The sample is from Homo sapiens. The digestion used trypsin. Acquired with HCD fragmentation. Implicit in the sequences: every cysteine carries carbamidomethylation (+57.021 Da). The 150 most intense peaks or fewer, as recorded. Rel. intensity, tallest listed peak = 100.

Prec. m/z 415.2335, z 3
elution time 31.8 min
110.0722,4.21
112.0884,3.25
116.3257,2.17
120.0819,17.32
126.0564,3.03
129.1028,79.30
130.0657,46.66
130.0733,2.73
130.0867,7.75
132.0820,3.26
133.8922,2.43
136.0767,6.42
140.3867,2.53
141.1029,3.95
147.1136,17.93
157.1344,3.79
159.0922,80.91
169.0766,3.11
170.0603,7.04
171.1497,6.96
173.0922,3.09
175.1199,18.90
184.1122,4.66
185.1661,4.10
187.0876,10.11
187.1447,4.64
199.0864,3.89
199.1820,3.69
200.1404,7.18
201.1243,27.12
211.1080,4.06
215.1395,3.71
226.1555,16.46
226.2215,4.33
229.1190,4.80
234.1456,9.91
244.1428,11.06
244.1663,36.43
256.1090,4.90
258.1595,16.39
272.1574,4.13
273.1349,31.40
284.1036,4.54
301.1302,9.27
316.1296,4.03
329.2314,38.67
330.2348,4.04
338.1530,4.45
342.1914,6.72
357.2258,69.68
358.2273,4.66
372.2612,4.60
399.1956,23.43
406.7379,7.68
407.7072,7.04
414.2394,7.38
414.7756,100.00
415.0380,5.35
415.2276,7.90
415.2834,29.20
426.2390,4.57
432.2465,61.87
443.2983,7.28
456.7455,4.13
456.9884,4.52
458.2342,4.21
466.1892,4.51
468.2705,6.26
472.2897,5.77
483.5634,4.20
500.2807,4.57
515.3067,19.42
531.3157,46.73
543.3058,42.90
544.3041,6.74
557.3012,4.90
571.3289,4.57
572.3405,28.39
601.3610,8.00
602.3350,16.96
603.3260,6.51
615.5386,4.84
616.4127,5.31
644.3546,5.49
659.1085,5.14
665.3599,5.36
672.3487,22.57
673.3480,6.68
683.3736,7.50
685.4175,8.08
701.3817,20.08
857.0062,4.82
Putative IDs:
1) RSIWEEAKPK | firm
PTMs: none
Molecular formula: C56H90N16O16
Theoretical neutral mass: 1242.6721 Da
Matched intensity: 44%
Bond coverage: 8 of 9
Protein: Intraflagellar transport protein 172 homolog (IFT172, Q9UG01)
Observed mass: 1242.679 Da
Residues the ladder does not order: R1-S2
Assigned peaks: 112.0884 (imm(R-NH3)) | 129.1028 (y1-H2O) | 130.0867 (y1-NH3) | 147.1136 (y1) | 159.0922 (imm(W)) | 226.1555 (y2-H2O) | 244.1428 (b2) | 244.1663 (y2) | 272.1574 (b4²⁺) | 329.2314 (a3) | 330.2348 (a3+i) | 342.1914 (y6-H2O²⁺) | 357.2258 (b3) | 358.2273 (b3+i) | 372.2612 (y3) | 426.2390 (int. EAKP) | 443.2983 (y4) | 515.3067 (a4) | 543.3058 (b4) | 544.3041 (b4+i) | 572.3405 (y5) | 644.3546 (a5) | 672.3487 (b5) | 673.3480 (b5+i) | 683.3736 (y6-H2O) | 701.3817 (y6)